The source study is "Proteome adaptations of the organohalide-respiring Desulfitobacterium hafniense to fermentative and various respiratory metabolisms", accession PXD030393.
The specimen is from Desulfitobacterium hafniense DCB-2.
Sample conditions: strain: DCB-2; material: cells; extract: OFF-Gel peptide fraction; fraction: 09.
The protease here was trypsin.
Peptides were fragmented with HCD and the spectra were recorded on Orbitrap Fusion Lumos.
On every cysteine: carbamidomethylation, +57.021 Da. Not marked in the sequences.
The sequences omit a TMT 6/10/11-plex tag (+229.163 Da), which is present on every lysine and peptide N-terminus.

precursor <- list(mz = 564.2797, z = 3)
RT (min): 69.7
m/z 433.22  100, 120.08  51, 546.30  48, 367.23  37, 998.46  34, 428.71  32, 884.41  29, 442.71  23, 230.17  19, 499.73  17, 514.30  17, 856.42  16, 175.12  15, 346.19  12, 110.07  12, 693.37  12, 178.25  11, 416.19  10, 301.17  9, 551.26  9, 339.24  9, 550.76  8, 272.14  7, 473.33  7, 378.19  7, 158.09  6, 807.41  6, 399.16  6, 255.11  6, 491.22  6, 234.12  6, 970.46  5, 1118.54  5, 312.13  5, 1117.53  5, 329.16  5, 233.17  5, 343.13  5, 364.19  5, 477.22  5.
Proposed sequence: HFSN[Ammonia-loss]GENFISGNR
Chance of being right: 75%
Lower-ranked matches: none
Neutral mass: 1689.817 Da
Ions assigned: 175.12 (y1 +R) | 346.19 (y3 +GN) | 433.22 (y4 +S) | 546.30 (y5 +I) | 693.37 (y6 +F) | 807.41 (y7 +N) | 367.23 (b1 +H) | 514.30 (b2 +F) | 301.17 (b3^2+ +S) | 378.19 (b5^2+ +N[Ammonia-loss]G) | 884.41 (b6 +E) | 442.71 (b6^2+) | 998.46 (b7 +N) | 499.73 (b7^2+) | 158.09 (y1-NH3) | 272.14 (y2-NH3) | 329.16 (y3-NH3) | 416.19 (y4-NH3) | 491.22 (b7-NH3^2+) | 339.24 (a1) | 856.42 (a6) | 970.46 (a7) | 110.07 (H immonium) | 120.08 (F immonium) | 230.17 (cleaved tag)